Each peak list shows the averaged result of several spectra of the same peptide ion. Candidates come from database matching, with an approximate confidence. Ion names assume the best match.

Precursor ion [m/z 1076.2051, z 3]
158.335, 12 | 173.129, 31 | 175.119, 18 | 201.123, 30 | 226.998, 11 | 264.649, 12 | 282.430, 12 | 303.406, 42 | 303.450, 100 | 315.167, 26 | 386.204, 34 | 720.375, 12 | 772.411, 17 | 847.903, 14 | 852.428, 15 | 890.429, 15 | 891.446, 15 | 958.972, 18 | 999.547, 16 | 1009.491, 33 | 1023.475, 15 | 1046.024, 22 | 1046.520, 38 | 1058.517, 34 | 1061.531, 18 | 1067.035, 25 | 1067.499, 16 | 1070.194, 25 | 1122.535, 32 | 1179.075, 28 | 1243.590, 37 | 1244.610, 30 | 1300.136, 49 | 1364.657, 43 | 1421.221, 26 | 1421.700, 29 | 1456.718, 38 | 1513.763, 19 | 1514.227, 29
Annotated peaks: 175.119 -> y(1)+; 958.972 -> y(17)++; 1058.517 -> y(19)++; 1122.535 -> y(20)++; 1179.075 -> y(21)++; 1243.590 -> y(22)++; 1300.136 -> y(23)++; 1364.657 -> y(24)++; 1421.221 -> y(25)++; 1456.718 -> y(26)++; 1513.763 -> y(27)++; 1009.491 -> y(27)+++; 201.123 -> b(2)+; 315.167 -> b(3)+; 386.204 -> b(4)+; 852.428 -> b(8)-H2O+; 173.129 -> a(2)+; 1070.194 -> prec-H2O+++; 1421.700 -> y(25)++ 13C
Candidate sequences:
- TVNALEIELQAQHSMRDALESTLAETEAR: probable, 90%
Modifications: none
Formula: C134H224N40O50S
Calculated monoisotopic mass: 3225.5936 Da
Explained intensity: 55%
Residues the ladder does not order: T1-V2, A11-Q12, H13-A28

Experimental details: The sample material stems from Escherichia coli. Fragmentation technique: HCD.